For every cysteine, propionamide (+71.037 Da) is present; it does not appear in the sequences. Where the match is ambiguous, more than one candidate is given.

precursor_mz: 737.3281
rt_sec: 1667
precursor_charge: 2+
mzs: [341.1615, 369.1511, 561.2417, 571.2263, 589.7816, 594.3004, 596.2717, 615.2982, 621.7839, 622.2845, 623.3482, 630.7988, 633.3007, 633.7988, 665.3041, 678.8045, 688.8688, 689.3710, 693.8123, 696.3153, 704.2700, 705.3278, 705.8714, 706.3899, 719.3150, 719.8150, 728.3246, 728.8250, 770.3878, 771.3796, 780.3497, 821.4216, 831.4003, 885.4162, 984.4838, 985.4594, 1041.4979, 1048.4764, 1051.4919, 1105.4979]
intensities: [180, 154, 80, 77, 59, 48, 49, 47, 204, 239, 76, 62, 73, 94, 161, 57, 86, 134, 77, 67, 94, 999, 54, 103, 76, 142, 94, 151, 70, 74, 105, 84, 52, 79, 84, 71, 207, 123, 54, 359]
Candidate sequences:
1. SGSHGYDM[+15.9949]STFIR [firm, 99%]
PTMs: oxidation on M8
Formula: C62H92N18O22S
Precursor mass error: +4.2 ppm
Backbone bonds with an ion: 8 of 12
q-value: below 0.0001
Protein match: Clathrin coat assembly protein AP180 (SNAP91, O60641)
Residues: 113-125
What each peak is: 369.1511 is b4+, 571.2263 is b6-H2O+, 589.7816 is y10-CH4SO++, 621.7839 is y10++, 622.2845 is y10++ isotope, 623.3482 is y5+, 633.3007 is y11-CH4SO++, 633.7988 is y11-CH4SO++ isotope, 665.3041 is y11++, 693.8123 is y12++, 704.2700 is b7+, 705.3278 is prec-CH4SO++, 706.3899 is y6-CH4SO+, 728.3246 is prec-H2O++, 728.8250 is prec-NH3++, 770.3878 is y6+, 821.4216 is y7-CH4SO+, 885.4162 is y7+, 984.4838 is y8-CH4SO+, 1041.4979 is y9-CH4SO+, 1048.4764 is y8+, 1105.4979 is y9+

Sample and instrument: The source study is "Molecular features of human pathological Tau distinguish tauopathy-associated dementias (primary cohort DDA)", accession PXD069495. The sample under study is from Homo sapiens. Experimental condition: material: cerebral cortex; clinical group: Alzheimer disease; extract: sarkosyl-insoluble fraction. Protease: trypsin. The instrument used was timsTOF Pro.